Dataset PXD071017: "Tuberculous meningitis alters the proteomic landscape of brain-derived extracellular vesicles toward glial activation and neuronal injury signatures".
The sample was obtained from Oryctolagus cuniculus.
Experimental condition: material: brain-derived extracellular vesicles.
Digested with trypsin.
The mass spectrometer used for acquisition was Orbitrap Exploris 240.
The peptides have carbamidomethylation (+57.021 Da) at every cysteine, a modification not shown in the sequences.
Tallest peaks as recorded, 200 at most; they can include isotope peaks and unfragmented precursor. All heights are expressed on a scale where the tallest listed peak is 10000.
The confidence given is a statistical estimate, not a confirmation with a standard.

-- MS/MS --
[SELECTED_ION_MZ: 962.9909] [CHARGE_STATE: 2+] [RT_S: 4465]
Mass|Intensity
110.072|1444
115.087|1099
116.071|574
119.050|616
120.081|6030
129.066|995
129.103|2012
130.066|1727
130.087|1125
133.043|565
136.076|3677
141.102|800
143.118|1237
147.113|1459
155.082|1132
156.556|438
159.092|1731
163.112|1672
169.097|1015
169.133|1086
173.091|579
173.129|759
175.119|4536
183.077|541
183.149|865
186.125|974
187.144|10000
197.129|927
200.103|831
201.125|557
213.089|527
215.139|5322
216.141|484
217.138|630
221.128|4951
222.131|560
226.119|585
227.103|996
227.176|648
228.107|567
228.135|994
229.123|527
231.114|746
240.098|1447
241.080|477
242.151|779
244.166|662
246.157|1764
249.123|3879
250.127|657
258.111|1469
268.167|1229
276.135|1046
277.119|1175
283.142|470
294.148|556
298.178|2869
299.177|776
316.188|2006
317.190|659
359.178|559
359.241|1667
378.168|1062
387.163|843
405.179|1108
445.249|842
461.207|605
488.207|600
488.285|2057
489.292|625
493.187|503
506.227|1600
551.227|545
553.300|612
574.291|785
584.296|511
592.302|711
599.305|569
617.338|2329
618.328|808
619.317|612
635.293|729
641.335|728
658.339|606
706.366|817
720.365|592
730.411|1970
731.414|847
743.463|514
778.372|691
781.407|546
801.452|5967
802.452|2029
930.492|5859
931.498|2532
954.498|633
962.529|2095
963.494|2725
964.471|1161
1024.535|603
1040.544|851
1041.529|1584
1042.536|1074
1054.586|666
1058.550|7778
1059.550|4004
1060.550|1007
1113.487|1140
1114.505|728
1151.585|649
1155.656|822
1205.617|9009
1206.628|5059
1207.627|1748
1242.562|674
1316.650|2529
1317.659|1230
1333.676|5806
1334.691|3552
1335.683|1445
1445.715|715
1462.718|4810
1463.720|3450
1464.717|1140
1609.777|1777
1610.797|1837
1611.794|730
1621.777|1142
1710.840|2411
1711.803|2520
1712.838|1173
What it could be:
1) TITFEQFQEALEELAR 0.99
Mods: none
Precursor mass error: +4.9 ppm
Explained intensity: 64%
Bonds covered: 13 of 15
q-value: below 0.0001
Source protein: Tubulin polymerization promoting protein (TPPP, G1SIX4)
Protein positions: 62-77
Species: Oryctolagus cuniculus
Observed mass: 1923.967 Da
Order taken from the database: T1-I2, L11-E12
Fragment annotation: [(120.081, "immonium F"), (175.119, "y1"), (187.144, "a2"), (197.129, "b2-H2O"), (215.139, "b2"), (216.141, "b2 iso1"), (221.128, "int. TF-CO"), (222.131, "int. TF-CO iso1"), (231.114, "int. TF-H2O"), (240.098, "int. EQ-H2O"), (246.157, "y2"), (249.123, "int. TF"), (250.127, "int. TF iso1"), (258.111, "int. EQ"), (276.135, "int. QF"), (277.119, "int. FE"), (298.178, "b3-H2O"), (316.188, "b3"), (317.190, "b3 iso1"), (359.241, "y3"), (378.168, "int. TFE"), (405.179, "int. FEQ"), (445.249, "b4-H2O"), (488.285, "y4"), (489.292, "y4 iso1"), (506.227, "int. TFEQ"), (574.291, "b5-H2O"), (592.302, "b5"), (658.339, "y11-H2O(2+)"), (720.365, "b6"), (730.411, "y6"), (731.414, "y6 iso1"), (801.452, "y7"), (802.452, "y7 iso1"), (930.492, "y8"), (931.498, "y8 iso1"), (1040.544, "y9-H2O"), (1041.529, "y9-NH3"), (1042.536, "y9-NH3 iso1"), (1058.550, "y9"), (1059.550, "y9 iso1"), (1060.550, "y9 iso2"), (1205.617, "y10"), (1206.628, "y10 iso1"), (1207.627, "y10 iso2"), (1316.650, "y11-NH3"), (1317.659, "y11-NH3 iso1"), (1333.676, "y11"), (1462.718, "y12"), (1463.720, "y12 iso1"), (1464.717, "y12 iso2"), (1609.777, "y13"), (1710.840, "y14")]